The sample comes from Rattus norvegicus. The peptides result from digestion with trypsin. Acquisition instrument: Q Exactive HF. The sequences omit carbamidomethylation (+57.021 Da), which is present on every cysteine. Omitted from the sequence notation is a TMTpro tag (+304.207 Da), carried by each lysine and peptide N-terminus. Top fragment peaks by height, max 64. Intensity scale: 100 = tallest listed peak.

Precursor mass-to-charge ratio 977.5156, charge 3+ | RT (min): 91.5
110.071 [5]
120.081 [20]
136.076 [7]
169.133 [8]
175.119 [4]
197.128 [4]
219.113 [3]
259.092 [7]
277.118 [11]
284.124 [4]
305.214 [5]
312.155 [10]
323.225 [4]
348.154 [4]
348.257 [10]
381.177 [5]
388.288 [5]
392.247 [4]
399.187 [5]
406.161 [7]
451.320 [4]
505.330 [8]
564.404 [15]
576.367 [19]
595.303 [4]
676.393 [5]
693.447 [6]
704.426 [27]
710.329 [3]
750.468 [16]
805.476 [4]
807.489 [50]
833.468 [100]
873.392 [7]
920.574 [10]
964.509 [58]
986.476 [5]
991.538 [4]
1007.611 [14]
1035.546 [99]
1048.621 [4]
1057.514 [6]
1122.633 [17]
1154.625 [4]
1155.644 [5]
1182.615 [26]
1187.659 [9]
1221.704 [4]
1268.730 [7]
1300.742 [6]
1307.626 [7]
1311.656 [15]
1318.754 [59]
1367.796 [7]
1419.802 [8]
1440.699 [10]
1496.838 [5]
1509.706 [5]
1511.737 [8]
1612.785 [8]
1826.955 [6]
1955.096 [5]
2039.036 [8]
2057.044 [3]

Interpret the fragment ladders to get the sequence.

Precursor at m/z 977.5156 and 3+, hence neutral mass 2929.525 Da.

y series, read from the C-terminus, beginning at water plus a proton (19.018):
y2 564.404: +545.386 = possibly K(+304.21) + L/I
y3 693.447: +129.043 = E
y4 750.468: +57.021 = G
y5 807.489: +57.021 = G
y6 920.574: +113.085 = L/I
y7 1007.611: +87.037 = S
y8 1122.633: +115.022 = D
y9 1221.704: +99.071 = V
y10 1318.754: +97.050 = P
y11 1419.802: +101.048 = T
Remaining mass between the last y ion and MH+: 1510.73 = an unresolved gap

Reading from the N-terminal end, the b series starts at a proton (1.007):
b1 392.247: +391.240 = S with the terminal +304.21
b2 505.330: +113.083 = L/I
b3 576.367: +71.037 = A
b4 704.426: +128.059 = Q
b5 833.468: +129.042 = E
b6 964.509: +131.041 = M
b7 1035.546: +71.037 = A
b8 1182.615: +147.069 = F
b9 1311.656: +129.041 = E
b10 1440.699: +129.043 = E
b11 1511.737: +71.038 = A
b12 1612.785: +101.048 = T

Putting the steps together: SLAQEMAFEEATPVDSLGGE[545.386 Da]. This is not a full sequence. Mass does not tell L from I, so L stands for either.

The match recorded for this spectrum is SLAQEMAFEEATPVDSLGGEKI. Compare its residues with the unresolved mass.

The gap of 545.386 is K[TMTpro]I, calculated 545.386.
Peptide mass: 2929.524 Da (calculated).

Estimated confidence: high
Explained peaks: [(120.081, "imm. F"), (169.133, "PV-CO internal"), (197.128, "PV internal"), (219.113, "AF internal"), (259.092, "EE internal"), (277.118, "FE internal"), (305.214, "intact tag"), (312.155, "PVD internal"), (348.154, "AFE internal"), (392.247, "b1"), (399.187, "EATP internal"), (406.161, "FEE internal"), (505.330, "b2"), (564.404, "y2"), (576.367, "b3"), (676.393, "GGEK internal"), (693.447, "y3"), (704.426, "b4"), (750.468, "y4"), (805.476, "a5"), (807.489, "y5"), (833.468, "b5"), (920.574, "y6"), (964.509, "b6"), (1007.611, "y7"), (1035.546, "b7"), (1122.633, "y8"), (1154.625, "a8"), (1182.615, "b8"), (1221.704, "y9"), (1300.742, "y10-H2O"), (1311.656, "b9"), (1318.754, "y10"), (1419.802, "y11"), (1440.699, "b10"), (1511.737, "b11"), (1612.785, "b12")]